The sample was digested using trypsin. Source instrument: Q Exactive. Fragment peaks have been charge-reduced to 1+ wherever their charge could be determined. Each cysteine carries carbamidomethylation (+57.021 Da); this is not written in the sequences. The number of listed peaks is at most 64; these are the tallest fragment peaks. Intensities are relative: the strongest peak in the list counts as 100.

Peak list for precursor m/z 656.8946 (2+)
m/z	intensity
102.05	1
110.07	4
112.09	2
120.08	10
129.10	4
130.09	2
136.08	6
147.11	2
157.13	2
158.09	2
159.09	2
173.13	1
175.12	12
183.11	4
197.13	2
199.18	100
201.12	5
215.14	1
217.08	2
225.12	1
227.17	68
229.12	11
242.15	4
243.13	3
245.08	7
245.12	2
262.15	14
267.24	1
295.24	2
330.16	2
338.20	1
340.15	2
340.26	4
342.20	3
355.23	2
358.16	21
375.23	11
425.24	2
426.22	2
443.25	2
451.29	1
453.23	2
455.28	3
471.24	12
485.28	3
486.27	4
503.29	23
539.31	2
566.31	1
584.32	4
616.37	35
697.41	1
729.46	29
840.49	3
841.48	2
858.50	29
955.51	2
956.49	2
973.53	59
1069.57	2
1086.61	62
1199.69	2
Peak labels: 175.12 (y1) | 262.15 (y2) | 375.23 (y3) | 503.29 (y4) | 616.37 (y5) | 729.46 (y6) | 858.50 (y7) | 973.53 (y8) | 1086.61 (y9) | 1199.69 (y10) | 227.17 (b2) | 340.26 (b3) | 455.28 (b4) | 584.32 (b5) | 697.41 (b6) | 158.09 (y1-NH3) | 245.12 (y2-NH3) | 485.28 (y4-H2O) | 486.27 (y4-NH3) | 840.49 (y7-H2O) | 841.48 (y7-NH3) | 955.51 (y8-H2O) | 956.49 (y8-NH3) | 566.31 (b5-H2O) | 199.18 (a2) | 173.13 (internal LS-CO) | 183.11 (internal LS-H2O) | 201.12 (internal LS) | 215.14 (internal EL-CO) | 217.08 (internal DE-CO) | 225.12 (internal EL-H2O) | 229.12 (internal LD) | 242.15 (internal LQ) | 243.13 (internal EL) | 245.08 (internal DE) | 340.15 (internal LDE-H2O) | 342.20 (internal LLD) | 355.23 (internal LLQ) | 358.16 (internal LDE) | 471.24 (internal LLDE) | 102.05 (immonium E) | 112.09 (immonium R-NH3)
Possible sequences:
* LLLDELLQLSR (near certain, 99%)
Mods: none
Elemental formula: C59H105N15O18
Monoisotopic mass: 1311.7762 Da
Precursor mass error: -1.2 ppm
Share of listed intensity explained: 92%
Bonds covered: 10 of 10
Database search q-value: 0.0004
Neutral mass: 1311.775 Da